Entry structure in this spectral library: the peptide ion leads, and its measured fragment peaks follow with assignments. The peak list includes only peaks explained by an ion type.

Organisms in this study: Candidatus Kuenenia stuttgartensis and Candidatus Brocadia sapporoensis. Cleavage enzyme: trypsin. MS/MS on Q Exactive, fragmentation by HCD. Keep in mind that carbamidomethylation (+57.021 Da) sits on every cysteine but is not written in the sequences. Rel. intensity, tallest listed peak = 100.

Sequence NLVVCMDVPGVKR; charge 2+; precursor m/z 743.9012
158.093 7 y1-NH3
175.120 48 y1
200.140 83 a2
228.135 100 b2
260.107 6 VC internal
299.208 8 a3
303.215 6 y2
327.204 69 b3
407.108 9 CMD internal
426.271 6 b4
531.267 5 y9 2+
539.330 6 y5-NH3
556.358 41 y5
655.428 51 y6
770.458 16 y7
901.495 19 y8
1061.528 41 y9
1160.596 45 y10
1259.667 13 y11
Match probability: 99%

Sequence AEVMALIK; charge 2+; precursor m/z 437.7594
72.082 37 immonium V
84.045 16 immonium E-H2O
84.082 28 immonium K-NH3
86.097 100 immonium L/I
102.056 32 immonium E
104.054 21 immonium M
129.103 38 y1-H2O
130.087 11 y1-NH3
147.113 19 y1
173.093 47 a2
185.129 2 AL internal
201.088 29 b2
201.124 8 EV-CO internal
203.085 6 MA internal
203.122 4 VM-CO internal
229.118 2 EV internal
231.117 7 VM internal
242.187 3 y2-H2O
260.198 11 y2
302.155 18 VMA internal
316.170 11 MAL internal
373.283 5 y3
413.185 2 b4-H2O
415.239 7 VMAL internal
429.256 2 MALI internal
444.320 8 y4
575.361 8 y5
674.429 8 y6
Match probability: 99%

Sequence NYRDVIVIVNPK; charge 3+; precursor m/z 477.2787
129.103 96 y1-H2O
130.087 38 y1-NH3
136.076 83 immonium Y
147.113 59 y1
226.156 20 y2-H2O
244.167 100 y2
341.183 18 y3-NH3
358.210 28 y3
457.279 40 y4
532.218 10 b4-NH3
549.243 63 b4
570.365 46 y5
620.318 32 a5
631.286 12 b5-NH3
648.312 67 b5
669.433 31 y6
733.400 25 a6
761.398 38 b6
860.467 10 b7
Match probability: 99%

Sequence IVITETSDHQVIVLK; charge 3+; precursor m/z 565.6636
129.103 68 y1-H2O
130.087 23 y1-NH3
147.113 38 y1
185.166 100 a2
213.161 45 b2
242.187 9 y2-H2O
260.198 27 y2
359.267 9 y3
472.351 6 y4
570.331 7 y10 2+
685.373 12 y12 2+
741.915 5 y13 2+
836.539 5 y7
1124.568 6 b10
1139.645 6 y10
1223.635 7 b11
Match probability: 99%

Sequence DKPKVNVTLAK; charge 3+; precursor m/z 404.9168
84.082 50 immonium K-NH3
86.097 96 immonium L/I
88.040 4 a1
129.103 100 y1-H2O
130.087 23 y1-NH3
147.113 26 y1
200.142 2 y2-H2O
218.151 12 y2
226.120 13 b2-H2O
227.103 2 b2-NH3
244.130 3 b2
325.224 3 PKV internal
331.235 4 y3
432.284 6 y4
436.786 3 y8 2+
485.311 8 y9 2+
531.350 2 y5
645.395 5 y6
744.464 9 y7
872.558 3 y8
Match probability: 99%

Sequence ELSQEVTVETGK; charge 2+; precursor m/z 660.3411
101.072 10 immonium Q
102.056 8 a1
129.103 15 y1-H2O
130.087 4 y1-NH3
147.113 12 y1
173.129 6 LS-CO internal
183.114 3 LS-H2O internal
186.124 7 y2-H2O
198.088 14 SQ-H2O internal
201.124 12 LS internal
204.135 21 y2
215.140 100 a2
216.099 40 SQ internal
225.124 20 b2-H2O
229.119 6 EV internal
243.135 20 b2
258.110 10 QE internal
287.173 3 y3-H2O
305.183 46 y3
311.172 9 LSQ-H2O internal
312.156 19 b3-H2O
329.183 8 LSQ internal
330.166 10 b3
345.142 20 SQE internal
357.177 4 QEV internal
416.216 17 y4-H2O
429.234 3 EVTV internal
434.226 34 y4
440.216 8 b4-H2O
441.199 3 b4-NH3
444.211 4 SQEV internal
486.756 8 y9-H2O 2+
533.295 18 y5
569.258 8 b5-H2O
616.333 3 y6-H2O
634.343 46 y6
733.413 30 y7
844.444 7 y8-H2O
862.455 27 y8
973.492 9 y9-NH3
990.514 4 y9
1077.546 18 y10
Match probability: 99%